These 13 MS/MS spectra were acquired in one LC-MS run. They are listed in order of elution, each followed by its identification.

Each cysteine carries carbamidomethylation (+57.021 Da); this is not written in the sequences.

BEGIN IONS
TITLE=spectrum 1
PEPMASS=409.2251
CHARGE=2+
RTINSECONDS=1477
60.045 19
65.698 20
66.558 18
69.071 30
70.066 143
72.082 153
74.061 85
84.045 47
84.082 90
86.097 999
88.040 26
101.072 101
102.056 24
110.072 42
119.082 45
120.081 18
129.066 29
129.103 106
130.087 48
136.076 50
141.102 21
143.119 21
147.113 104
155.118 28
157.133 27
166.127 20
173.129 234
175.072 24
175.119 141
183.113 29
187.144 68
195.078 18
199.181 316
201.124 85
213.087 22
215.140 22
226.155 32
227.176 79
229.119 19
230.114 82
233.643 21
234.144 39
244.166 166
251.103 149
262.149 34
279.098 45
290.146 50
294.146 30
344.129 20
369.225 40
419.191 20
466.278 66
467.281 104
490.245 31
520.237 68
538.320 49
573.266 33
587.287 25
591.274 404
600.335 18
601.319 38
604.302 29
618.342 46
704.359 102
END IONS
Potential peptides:
1. ILATEDR	99%
Precursor neutral mass: 816.436 Da; Order taken from the database: none
Matched peaks:
imm(T): 74.06
imm(E-H2O): 84.05
imm(L/I): 86.10
imm(D): 88.04
imm(E): 102.06
y1: 175.12
a2: 199.18
b2: 227.18
y2: 290.15
y3: 419.19
y4: 520.24
y5-H2O: 573.27
y5: 591.27
y6: 704.36

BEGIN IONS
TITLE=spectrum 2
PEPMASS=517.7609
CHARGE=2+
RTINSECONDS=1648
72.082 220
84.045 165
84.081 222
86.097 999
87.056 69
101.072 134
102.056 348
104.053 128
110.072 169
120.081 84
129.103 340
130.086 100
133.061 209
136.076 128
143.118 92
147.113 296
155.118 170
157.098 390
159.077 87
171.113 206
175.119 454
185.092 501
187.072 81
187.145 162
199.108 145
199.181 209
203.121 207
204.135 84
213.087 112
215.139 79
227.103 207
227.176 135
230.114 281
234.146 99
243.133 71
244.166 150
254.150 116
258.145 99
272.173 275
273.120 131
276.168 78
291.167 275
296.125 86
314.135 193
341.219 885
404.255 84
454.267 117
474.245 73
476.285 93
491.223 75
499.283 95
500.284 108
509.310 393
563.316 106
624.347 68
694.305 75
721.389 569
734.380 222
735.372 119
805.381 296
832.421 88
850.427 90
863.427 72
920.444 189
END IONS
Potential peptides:
1. SPEPDPAPPK	99%
From protein: Centrosomal protein of 170 kDa protein B (Cep170b, Q80U49); Location: 843-852; Protein's organism: Mus musculus; Precursor neutral mass: 1033.507 Da; Order taken from the database: P4-D5, P6-A7
Matched peaks:
imm(E-H2O): 84.05
imm(K-NH3): 84.08
imm(E): 102.06
y1-H2O: 129.10
y1-NH3: 130.09
y1: 147.11
a2: 157.10
b2: 185.09
y2: 244.17
b3-H2O: 296.13
b3: 314.14
y3: 341.22
y9^2+: 474.25
y5: 509.31
b7: 694.31
y7: 721.39
y8-H2O: 832.42
y8: 850.43

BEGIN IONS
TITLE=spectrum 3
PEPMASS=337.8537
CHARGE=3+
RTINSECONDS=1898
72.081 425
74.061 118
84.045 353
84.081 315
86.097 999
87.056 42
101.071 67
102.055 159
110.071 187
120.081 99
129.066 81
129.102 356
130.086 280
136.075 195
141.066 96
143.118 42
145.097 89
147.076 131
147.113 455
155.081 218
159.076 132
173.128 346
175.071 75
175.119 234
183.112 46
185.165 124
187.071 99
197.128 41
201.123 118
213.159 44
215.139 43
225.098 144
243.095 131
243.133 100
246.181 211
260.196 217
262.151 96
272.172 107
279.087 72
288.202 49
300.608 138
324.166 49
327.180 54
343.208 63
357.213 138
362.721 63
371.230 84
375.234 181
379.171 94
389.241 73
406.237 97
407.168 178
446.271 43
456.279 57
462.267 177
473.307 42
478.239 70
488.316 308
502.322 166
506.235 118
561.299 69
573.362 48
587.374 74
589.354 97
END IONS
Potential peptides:
1. EASHVLEVK	99%
From protein: Serine/threonine-protein kinase MRCK beta (Cdc42bpb, Q7TT50); Location: 705-713; Protein's organism: Mus musculus; Precursor neutral mass: 1010.539 Da; Order taken from the database: E1-A2, V5-E7
Matched peaks:
imm(V): 72.08
y1^2+: 74.06
imm(E-H2O): 84.05
imm(K-NH3): 84.08
imm(L/I): 86.10
a1: 102.06
imm(H): 110.07
y1-H2O: 129.10
y1-NH3: 130.09
y1: 147.11
y2: 246.18
int SHV: 324.17
y3-H2O: 357.21
y6^2+: 362.72
y7^2+: 406.24
b4-H2O: 407.17
b5-H2O: 506.24
y5: 587.37

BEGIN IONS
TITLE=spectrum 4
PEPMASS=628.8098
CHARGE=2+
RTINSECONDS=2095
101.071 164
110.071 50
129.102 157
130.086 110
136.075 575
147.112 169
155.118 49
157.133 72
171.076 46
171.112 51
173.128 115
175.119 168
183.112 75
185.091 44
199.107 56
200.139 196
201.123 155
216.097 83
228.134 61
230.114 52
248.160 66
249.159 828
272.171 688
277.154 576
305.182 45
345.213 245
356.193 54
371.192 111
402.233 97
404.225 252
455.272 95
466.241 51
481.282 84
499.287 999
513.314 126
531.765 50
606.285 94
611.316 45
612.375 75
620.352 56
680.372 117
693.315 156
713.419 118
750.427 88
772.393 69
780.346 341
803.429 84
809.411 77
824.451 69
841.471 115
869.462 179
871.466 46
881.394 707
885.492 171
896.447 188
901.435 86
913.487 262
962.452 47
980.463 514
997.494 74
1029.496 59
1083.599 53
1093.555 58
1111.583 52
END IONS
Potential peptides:
1. YLVTSSSDGTAR	99%
From protein: Jouberin (Ahi1, Q8K3E5); Location: 518-529; Protein's organism: Mus musculus; Precursor neutral mass: 1255.605 Da; Order taken from the database: S7-D8, G9-A11
Matched peaks:
imm(Y): 136.08
y1: 175.12
int GTA: 230.11
a2: 249.16
b2: 277.15
y4: 404.23
y6: 606.29
y7: 693.32
y8: 780.35
y9: 881.39
y10-H2O: 962.45
y10: 980.46
y11: 1093.56

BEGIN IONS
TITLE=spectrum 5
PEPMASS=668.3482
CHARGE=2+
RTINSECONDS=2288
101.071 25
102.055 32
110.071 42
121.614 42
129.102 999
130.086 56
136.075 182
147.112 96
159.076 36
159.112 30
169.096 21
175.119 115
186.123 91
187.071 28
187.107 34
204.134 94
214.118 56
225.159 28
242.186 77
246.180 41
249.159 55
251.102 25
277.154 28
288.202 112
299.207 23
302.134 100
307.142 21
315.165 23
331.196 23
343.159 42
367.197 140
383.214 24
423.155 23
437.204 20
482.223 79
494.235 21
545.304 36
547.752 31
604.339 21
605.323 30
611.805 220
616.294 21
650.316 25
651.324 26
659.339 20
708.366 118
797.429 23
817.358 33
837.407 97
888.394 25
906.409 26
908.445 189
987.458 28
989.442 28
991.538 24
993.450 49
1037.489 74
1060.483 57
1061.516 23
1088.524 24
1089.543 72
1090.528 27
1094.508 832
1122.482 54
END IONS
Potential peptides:
1. LKGEAEYQEIR	99%
From protein: Nectin-1 (Nectin1, Q9JKF6); Location: 189-199; Protein's organism: Mus musculus; Precursor neutral mass: 1334.682 Da; Order taken from the database: Q8-E9
Matched peaks:
imm(Q): 101.07
imm(E): 102.06
imm(Y): 136.08
int GE-CO: 159.08
y1: 175.12
int KG: 186.12
int GE: 187.07
b2-NH3: 225.16
b2: 242.19
y2: 288.20
b3: 299.21
int KGE: 315.17
y4: 545.30
y9^2+: 547.75
y10^2+: 611.81
precursor-H2O^2+: 659.34
y5: 708.37
y6: 837.41
y7: 908.45
y8: 1037.49
y9: 1094.51
Apparently also in the isolation window: NVESGEDELTSR (2+), giving b2 214.12, b3 343.16, y5 605.32, y8 906.41, y9 993.45, y10 1122.48

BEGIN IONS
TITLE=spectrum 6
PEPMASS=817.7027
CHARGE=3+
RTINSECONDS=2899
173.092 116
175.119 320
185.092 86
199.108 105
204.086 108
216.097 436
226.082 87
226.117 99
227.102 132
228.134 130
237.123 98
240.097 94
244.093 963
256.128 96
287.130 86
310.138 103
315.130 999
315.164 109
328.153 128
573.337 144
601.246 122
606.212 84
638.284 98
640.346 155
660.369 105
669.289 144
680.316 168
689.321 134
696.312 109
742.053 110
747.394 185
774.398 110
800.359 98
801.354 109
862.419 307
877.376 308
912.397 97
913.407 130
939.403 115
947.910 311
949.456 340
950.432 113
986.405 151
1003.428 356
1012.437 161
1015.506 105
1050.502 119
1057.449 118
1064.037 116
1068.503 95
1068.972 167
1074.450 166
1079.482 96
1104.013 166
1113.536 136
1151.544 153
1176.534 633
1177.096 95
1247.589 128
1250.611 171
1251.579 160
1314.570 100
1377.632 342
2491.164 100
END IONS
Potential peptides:
1. HTGM(ox)ASIDSSAPETTSDSSPTLSR	90%
From protein: Zinc finger SWIM domain-containing protein 8 (Zswim8, Q3UHH1); Location: 1140-1163; Protein's organism: Mus musculus; Precursor neutral mass: 2450.086 Da; Order taken from the database: H1-S6, I7-S10, P12-E13, P20-S23
Matched peaks:
y1: 175.12
int SAP: 256.13
y5: 573.34
b6: 601.25
y6: 660.37
y13-H2O^2+: 680.32
y13^2+: 689.32
b7-H2O: 696.31
y7: 747.39
y8: 862.42
y9: 949.46
b10: 1003.43
y10: 1050.50
b11: 1074.45
y11: 1151.54
y13: 1377.63

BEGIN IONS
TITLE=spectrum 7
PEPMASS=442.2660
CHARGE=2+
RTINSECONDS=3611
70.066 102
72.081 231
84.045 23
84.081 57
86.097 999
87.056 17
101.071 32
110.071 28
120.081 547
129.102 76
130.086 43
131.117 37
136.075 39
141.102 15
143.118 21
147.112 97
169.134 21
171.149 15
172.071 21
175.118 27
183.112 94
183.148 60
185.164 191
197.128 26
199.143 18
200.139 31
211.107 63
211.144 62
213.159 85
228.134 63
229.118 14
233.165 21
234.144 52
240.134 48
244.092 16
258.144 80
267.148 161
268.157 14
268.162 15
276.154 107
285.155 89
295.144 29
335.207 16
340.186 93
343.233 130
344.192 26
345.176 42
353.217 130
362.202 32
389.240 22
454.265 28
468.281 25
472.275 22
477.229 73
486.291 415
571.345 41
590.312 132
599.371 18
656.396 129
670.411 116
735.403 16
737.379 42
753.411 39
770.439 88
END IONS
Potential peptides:
1. LNGLPIEK	99%
From protein: Neural cell adhesion molecule L1-like protein (Chl1, P70232); Location: 366-373; Protein's organism: Mus musculus; Precursor neutral mass: 882.517 Da; Order taken from the database: none
Matched peaks:
imm(P): 70.07
imm(E-H2O): 84.05
imm(K-NH3): 84.08
imm(L/I): 86.10
imm(N): 87.06
y1-H2O: 129.10
y1-NH3: 130.09
y1: 147.11
int NG: 172.07
int LP-CO: 183.15
a2: 200.14
b2-NH3: 211.11
int LP: 211.14
b2: 228.13
y2-H2O: 258.14
int GLP: 268.16
y2: 276.15
b3: 285.16
int PIE: 340.19
y3: 389.24
y4-H2O: 468.28
y4: 486.29
y5: 599.37
y6: 656.40
y7-NH3: 753.41
y7: 770.44

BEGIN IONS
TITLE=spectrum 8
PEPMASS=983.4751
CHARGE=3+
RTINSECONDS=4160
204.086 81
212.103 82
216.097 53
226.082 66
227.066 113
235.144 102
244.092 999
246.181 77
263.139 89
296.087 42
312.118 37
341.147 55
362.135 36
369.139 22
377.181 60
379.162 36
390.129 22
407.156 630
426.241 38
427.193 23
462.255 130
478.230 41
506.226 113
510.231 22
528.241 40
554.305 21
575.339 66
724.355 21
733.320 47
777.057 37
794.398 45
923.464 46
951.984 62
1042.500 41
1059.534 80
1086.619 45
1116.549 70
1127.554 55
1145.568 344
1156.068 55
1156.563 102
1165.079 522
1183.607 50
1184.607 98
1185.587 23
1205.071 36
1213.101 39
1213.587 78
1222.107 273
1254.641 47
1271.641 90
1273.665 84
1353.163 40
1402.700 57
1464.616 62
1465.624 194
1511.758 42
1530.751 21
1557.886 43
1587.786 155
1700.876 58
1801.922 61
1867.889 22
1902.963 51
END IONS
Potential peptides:
1. DQYVNPNSQTTLGQEKPSEQEISEVK	99%
From protein: Brefeldin A-inhibited guanine nucleotide-exchange protein 1 (Arfgef1, G3X9K3); Location: 626-651; Protein's organism: Mus musculus; Precursor neutral mass: 2947.403 Da; Order taken from the database: D1-Q2, S8-Q9, P17-E21, S23-E24, V25-K26
Matched peaks:
int NP: 212.10
a2: 216.10
b2-H2O: 226.08
b2-NH3: 227.07
int YV-CO: 235.14
b2: 244.09
y2: 246.18
int YV: 263.14
int YVN: 377.18
a3: 379.16
b3-NH3: 390.13
b3: 407.16
int PNSQ: 427.19
y4: 462.26
a4: 478.23
b4: 506.23
int PNSQT: 528.24
y5: 575.34
y14^2+: 794.40
y17^2+: 951.98
y19^2+: 1059.53
y20^2+: 1116.55
y10-H2O: 1127.55
y10: 1145.57
y21-H2O^2+: 1156.07
y21-NH3^2+: 1156.56
y21^2+: 1165.08
y22-H2O^2+: 1213.10
y22-NH3^2+: 1213.59
y22^2+: 1222.11
y23^2+: 1271.64
y11: 1273.67
y24^2+: 1353.16
y12: 1402.70
y13: 1530.75
y14: 1587.79
y15: 1700.88
y16: 1801.92
y17: 1902.96

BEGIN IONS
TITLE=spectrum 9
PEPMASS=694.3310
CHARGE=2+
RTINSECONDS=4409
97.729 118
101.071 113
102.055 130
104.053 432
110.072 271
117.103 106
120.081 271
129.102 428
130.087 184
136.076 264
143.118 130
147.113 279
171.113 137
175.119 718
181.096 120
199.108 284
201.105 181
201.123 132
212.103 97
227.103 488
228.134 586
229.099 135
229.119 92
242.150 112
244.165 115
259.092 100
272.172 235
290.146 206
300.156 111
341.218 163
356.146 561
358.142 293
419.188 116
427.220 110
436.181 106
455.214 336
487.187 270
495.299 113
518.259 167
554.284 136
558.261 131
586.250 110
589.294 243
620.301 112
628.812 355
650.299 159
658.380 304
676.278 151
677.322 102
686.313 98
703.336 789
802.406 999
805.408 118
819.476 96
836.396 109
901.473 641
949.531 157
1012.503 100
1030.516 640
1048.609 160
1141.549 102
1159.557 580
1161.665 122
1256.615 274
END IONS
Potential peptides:
1. MPEEVVNAVEDR	99%
From protein: Repulsive guidance molecule A (Rgma, Q6PCX7); Location: 297-308; Protein's organism: Mus musculus; Precursor neutral mass: 1386.647 Da; Order taken from the database: none
Matched peaks:
imm(E): 102.06
imm(M): 104.05
int AV-CO: 143.12
int AV: 171.11
y1: 175.12
int PE-CO: 199.11
a2: 201.11
int EV-CO: 201.12
int PE: 227.10
b2: 229.10
int EV: 229.12
int EE: 259.09
y2: 290.15
int AVE: 300.16
int PEE: 356.15
b3: 358.14
y3: 419.19
int PEEV: 455.21
b4: 487.19
y4: 518.26
int PEEVV: 554.28
a5: 558.26
b5: 586.25
y5: 589.29
y11-NH3^2+: 620.30
y11^2+: 628.81
y6-NH3: 686.31
y6: 703.34
y7: 802.41
y8: 901.47
y9-H2O: 1012.50
y9: 1030.52
y10-H2O: 1141.55
y10: 1159.56
y11: 1256.62

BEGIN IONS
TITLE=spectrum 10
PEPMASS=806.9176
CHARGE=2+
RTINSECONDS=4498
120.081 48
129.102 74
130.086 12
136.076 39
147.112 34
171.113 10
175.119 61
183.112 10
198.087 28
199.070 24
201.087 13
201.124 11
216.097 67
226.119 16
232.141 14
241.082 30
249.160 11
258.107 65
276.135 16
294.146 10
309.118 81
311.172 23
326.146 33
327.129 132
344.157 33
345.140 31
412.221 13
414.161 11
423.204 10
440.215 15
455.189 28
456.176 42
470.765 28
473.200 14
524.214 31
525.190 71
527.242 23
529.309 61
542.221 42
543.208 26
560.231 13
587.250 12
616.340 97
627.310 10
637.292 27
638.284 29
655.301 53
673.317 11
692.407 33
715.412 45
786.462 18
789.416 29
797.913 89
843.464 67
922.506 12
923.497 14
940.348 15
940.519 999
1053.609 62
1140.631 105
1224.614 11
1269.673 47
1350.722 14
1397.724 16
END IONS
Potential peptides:
1. QSQESLPGAVSPLSGR	99%
From protein: Ankyrin repeat domain 34A (Ankrd34a, B2RW11); Location: 381-396; Protein's organism: Mus musculus; Precursor neutral mass: 1611.821 Da; Order taken from the database: Q1-S2, G8-A9, P12-S14
Matched peaks:
int AV: 171.11
y1: 175.12
int SL-H2O: 183.11
b2-H2O: 198.09
b2-NH3: 199.07
int SL: 201.12
b2: 216.10
int PGA: 226.12
y2: 232.14
int QE: 258.11
b3-H2O: 326.15
b3-NH3: 327.13
b3: 344.16
int SQE: 345.14
int PGAVS: 412.22
b4-H2O: 455.19
b4-NH3: 456.18
y10^2+: 470.77
b4: 473.20
y5: 529.31
b5-H2O: 542.22
b5-NH3: 543.21
b5: 560.23
y6: 616.34
b6-H2O: 655.30
b6: 673.32
y7: 715.41
precursor-H2O^2+: 797.91
y9: 843.46
y10-H2O: 922.51
y10-NH3: 923.50
y10: 940.52
y11: 1053.61
y12: 1140.63
y13: 1269.67
y14: 1397.72

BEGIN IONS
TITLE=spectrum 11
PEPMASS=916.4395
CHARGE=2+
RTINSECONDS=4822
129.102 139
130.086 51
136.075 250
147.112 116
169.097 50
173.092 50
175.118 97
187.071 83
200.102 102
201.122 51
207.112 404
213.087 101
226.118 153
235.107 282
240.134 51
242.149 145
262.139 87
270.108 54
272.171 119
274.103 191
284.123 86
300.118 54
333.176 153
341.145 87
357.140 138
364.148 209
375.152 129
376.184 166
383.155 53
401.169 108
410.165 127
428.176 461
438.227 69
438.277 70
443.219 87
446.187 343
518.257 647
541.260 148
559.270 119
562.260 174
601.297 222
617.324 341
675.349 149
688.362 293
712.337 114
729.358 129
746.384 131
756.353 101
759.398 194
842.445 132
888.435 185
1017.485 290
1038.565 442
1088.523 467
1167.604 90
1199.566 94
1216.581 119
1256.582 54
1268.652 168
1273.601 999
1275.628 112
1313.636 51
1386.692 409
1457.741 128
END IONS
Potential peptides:
1. SGETALGQAEEAAVGQADK	99%
From protein: A-kinase anchor protein 5 (Akap5, D3YVF0); Location: 299-317; Protein's organism: Mus musculus; Precursor neutral mass: 1830.864 Da; Order taken from the database: S1-E3, G15-Q16
Matched peaks:
y1-H2O: 129.10
y1-NH3: 130.09
y1: 147.11
int TA: 173.09
int GE: 187.07
int QA: 200.10
int ALG: 242.15
y2: 262.14
b3: 274.10
y3: 333.18
b4-H2O: 357.14
b4: 375.15
int AEEA: 401.17
b5-H2O: 428.18
b5: 446.19
y5: 518.26
b6-H2O: 541.26
b6: 559.27
y6: 617.32
y7: 688.36
y15^2+: 729.36
y8: 759.40
y9: 888.44
y10: 1017.49
y11: 1088.52
y12: 1216.58
y13-NH3: 1256.58
y13: 1273.60
y14: 1386.69

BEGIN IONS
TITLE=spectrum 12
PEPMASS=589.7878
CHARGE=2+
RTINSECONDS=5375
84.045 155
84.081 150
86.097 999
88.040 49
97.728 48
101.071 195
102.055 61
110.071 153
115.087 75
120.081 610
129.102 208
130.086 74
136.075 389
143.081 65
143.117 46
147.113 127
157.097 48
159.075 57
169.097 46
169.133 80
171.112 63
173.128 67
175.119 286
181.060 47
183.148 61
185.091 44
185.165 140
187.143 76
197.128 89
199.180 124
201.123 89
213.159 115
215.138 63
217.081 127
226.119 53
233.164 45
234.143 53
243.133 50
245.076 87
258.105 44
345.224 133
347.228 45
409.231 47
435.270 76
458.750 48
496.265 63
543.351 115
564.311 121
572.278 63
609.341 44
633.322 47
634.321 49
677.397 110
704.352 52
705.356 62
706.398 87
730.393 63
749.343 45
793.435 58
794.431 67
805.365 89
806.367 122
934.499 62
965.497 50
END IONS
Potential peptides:
1. DEQEIEFLR	99%
From protein: Janus kinase and microtubule-interacting protein 1 (Jakmip1, Q8BVL9); Location: 391-399; Protein's organism: Mus musculus; Precursor neutral mass: 1177.561 Da; Order taken from the database: D1-E2, Q3-E4, F7-L8
Matched peaks:
imm(E-H2O): 84.05
imm(L/I): 86.10
a1: 88.04
imm(Q): 101.07
imm(E): 102.06
imm(F): 120.08
y1: 175.12
a2: 217.08
b2: 245.08
y3: 435.27
y7-H2O^2+: 458.75
y4: 564.31
y5: 677.40
y7: 934.50
Apparently also in the isolation window: SPQVLYSPVSPLSPHR (3+), giving b2 185.09, y3 409.23, y4 496.27, y5 609.34, y6 706.40, y7 793.44

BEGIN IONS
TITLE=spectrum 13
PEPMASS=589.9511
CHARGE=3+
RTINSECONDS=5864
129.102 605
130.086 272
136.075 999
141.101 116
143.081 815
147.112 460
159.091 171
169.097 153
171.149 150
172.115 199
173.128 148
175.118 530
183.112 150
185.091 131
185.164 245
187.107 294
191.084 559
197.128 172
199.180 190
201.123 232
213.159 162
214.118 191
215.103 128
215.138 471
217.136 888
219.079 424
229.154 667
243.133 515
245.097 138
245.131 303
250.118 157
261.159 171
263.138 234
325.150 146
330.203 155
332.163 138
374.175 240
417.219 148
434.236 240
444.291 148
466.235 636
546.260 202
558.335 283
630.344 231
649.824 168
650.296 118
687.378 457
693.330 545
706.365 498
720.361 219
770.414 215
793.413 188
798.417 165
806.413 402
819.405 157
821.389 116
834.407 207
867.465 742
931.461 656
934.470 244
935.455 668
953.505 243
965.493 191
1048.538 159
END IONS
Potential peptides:
1. SMLEVNYPM(ox)ENGIVR	99%
Precursor neutral mass: 1766.831 Da; Order taken from the database: S1-M2, E4-Y7, G12-V14
Matched peaks:
imm(Y): 136.08
y1: 175.12
a2: 191.08
b2: 219.08
b3: 332.16
int MLE: 374.18
y8-CH4SO^2+: 434.24
y4: 444.29
y8^2+: 466.24
y5: 558.34
y6: 687.38
y7-CH4SO: 770.41
y7: 834.41
y8-CH4SO: 867.47
y8: 931.46

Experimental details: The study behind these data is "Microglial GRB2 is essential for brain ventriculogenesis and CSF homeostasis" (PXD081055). The sample was prepared from Mus musculus. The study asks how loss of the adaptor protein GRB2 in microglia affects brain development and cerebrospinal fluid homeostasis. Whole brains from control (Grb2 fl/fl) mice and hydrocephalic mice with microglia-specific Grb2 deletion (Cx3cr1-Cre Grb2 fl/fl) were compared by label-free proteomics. Sample details: material: whole brain; genotype: wild type (Grb2 fl/fl control). Proteins were proteolysed with trypsin. Acquisition details: instrument Q Exactive Plus, fragmentation HCD.